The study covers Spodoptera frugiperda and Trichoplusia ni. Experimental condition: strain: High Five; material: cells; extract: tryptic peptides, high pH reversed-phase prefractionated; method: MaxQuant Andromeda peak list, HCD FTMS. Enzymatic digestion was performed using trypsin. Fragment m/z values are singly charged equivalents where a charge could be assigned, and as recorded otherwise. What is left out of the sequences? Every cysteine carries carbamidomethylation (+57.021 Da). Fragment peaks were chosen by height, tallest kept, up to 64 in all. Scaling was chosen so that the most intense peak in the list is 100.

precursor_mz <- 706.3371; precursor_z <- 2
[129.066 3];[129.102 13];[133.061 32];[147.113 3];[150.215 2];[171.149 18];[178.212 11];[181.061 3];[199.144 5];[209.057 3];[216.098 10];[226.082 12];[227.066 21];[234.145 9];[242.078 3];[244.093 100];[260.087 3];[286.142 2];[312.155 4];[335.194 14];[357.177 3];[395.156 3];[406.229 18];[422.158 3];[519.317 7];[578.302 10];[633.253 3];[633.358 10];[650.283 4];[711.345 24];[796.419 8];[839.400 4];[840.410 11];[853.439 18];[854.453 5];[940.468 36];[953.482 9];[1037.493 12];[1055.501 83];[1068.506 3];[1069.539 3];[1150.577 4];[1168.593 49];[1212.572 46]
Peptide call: DQIDSGYNLATSK (99%)
Mods: none
Species: Trichoplusia ni
Order not shown by the fragments: D1-Q2
Assignments:
  129.102 y1-H2O
  147.113 y1
  216.098 a2
  226.082 b2-H2O
  227.066 b2-NH3
  234.145 y2
  242.078 internal DSG-H2O
  244.093 b2
  260.087 internal DSG
  335.194 y3
  357.177 b3
  406.229 y4
  519.317 y5
  633.358 y6
  796.419 y7
  853.439 y8
  940.468 y9
  1037.493 y10-H2O
  1055.501 y10
  1150.577 y11-H2O
  1168.593 y11